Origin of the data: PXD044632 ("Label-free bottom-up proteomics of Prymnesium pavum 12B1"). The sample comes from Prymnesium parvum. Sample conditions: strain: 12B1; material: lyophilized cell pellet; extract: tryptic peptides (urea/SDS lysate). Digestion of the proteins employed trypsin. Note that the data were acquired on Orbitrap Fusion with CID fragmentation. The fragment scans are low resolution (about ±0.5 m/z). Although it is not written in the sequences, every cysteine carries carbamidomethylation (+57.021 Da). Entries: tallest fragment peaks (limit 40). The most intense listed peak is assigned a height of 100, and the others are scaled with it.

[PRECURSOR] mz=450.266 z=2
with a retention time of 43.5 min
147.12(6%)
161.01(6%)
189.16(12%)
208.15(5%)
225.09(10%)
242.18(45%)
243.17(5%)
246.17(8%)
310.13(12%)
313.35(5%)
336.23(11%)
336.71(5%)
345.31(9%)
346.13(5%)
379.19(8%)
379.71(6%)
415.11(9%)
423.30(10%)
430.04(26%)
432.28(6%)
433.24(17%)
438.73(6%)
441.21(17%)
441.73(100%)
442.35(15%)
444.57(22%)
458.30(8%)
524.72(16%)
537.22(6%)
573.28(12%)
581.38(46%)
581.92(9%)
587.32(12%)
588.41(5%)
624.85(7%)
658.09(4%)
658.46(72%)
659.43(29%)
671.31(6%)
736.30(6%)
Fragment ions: b2-NH3 225.09, b2 242.18, y2 246.17, b3 313.35, y3 345.31, p-H2O^2 441.73, y4 458.30, y5 587.32, y5 13C 588.41, y6 658.46, y6 13C 659.43
Sequence: LQAELVAR [confident]
Matched intensity: 49%
Cleavages seen: 5 of 7
Organism: Prymnesium parvum
Residues whose order the peaks leave open: L1-Q2, A7-R8